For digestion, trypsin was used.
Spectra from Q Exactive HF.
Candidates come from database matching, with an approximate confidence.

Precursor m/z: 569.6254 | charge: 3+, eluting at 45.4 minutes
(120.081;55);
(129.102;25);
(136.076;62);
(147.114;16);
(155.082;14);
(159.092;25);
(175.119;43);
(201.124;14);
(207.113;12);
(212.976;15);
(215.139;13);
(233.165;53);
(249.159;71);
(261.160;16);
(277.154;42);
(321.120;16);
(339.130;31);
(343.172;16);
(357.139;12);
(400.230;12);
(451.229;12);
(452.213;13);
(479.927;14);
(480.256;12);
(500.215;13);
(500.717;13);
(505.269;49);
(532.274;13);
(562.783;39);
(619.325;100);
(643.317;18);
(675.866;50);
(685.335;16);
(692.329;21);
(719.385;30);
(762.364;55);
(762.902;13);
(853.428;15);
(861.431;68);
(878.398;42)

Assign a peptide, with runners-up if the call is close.
[Gln->pyro-Glu]-QASSLIDRPAPHFER, 99%

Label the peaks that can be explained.
619.33 → y10++
120.08 → immonium F
675.87 → y11++
505.27 → y8++
175.12 → y1
562.78 → y9++
339.13 → b4-H2O
719.39 → y12++
343.17 → y5++
685.34 → y5
853.43 → y7
479.93 → y12+++
155.08 → a2
201.12 → int SL
452.21 → b5-H2O
762.90 → y13++
357.14 → b4
451.23 → y3